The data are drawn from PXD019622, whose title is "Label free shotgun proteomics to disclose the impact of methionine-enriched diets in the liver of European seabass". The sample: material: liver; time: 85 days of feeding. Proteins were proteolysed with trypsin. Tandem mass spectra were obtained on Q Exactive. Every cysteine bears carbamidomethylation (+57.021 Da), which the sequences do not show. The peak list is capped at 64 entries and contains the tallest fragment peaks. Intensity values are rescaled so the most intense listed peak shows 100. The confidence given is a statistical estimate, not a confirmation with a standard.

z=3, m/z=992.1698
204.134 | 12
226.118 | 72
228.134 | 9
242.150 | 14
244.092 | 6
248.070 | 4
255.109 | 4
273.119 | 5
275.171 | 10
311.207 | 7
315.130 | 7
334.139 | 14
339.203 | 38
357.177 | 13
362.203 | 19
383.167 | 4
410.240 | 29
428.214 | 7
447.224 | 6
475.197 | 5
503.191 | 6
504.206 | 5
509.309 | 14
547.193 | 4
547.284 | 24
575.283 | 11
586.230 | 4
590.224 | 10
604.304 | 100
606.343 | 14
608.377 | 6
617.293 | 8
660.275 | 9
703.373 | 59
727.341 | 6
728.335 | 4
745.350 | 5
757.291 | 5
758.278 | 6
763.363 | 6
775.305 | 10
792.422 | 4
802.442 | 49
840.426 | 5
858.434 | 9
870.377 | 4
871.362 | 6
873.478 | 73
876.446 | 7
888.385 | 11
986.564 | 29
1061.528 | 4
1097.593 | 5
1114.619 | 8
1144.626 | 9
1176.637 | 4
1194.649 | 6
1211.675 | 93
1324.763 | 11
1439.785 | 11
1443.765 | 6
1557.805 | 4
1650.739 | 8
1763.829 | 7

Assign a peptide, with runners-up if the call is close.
{"LQDAFSTIGQSCNLDLPQIAVVGGQSAGK": "99%"}

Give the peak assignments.
204.134 [y2] | 226.118 [internal-PQ] | 228.134 [internal-NL] | 242.150 [b2] | 244.092 [internal-QD] | 248.070 [internal-SC] | 255.109 [internal-GQS-H2O] | 273.119 [internal-GQS] | 275.171 [y3] | 315.130 [internal-QDA] | 334.139 [internal-DAF] | 339.203 [internal-LPQ] | 357.177 [b3] | 362.203 [y4] | 410.240 [internal-PQIA] | 428.214 [b4] | 475.197 [internal-SCNL] | 503.191 [internal-CNLD] | 509.309 [internal-PQIAV] | 547.284 [y6] | 575.283 [b5] | 604.304 [y7] | 606.343 [y13(2+)] | 608.377 [internal-PQIAVV] | 703.373 [y8] | 745.350 [b7-H2O] | 763.363 [b7] | 802.442 [y9] | 858.434 [b8-H2O] | 873.478 [y10] | 876.446 [b8] | 986.564 [y11] | 1061.528 [b10] | 1097.593 [y12-NH3] | 1114.619 [y12] | 1194.649 [y13-NH3] | 1211.675 [y13] | 1324.763 [y14] | 1439.785 [y15] | 1650.739 [b15] | 1763.829 [b16]

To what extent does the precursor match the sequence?
Since the calculated m/z is 992.1695, the error works out to +0.3 ppm.

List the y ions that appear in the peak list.
y2, y3, y4, y6, y7, y8, y9, y10, y11, y12, y13, y14 and y15.

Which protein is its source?
Dynamin-2 (dnm2a, A0A8C4EHB9), residues 16 to 44.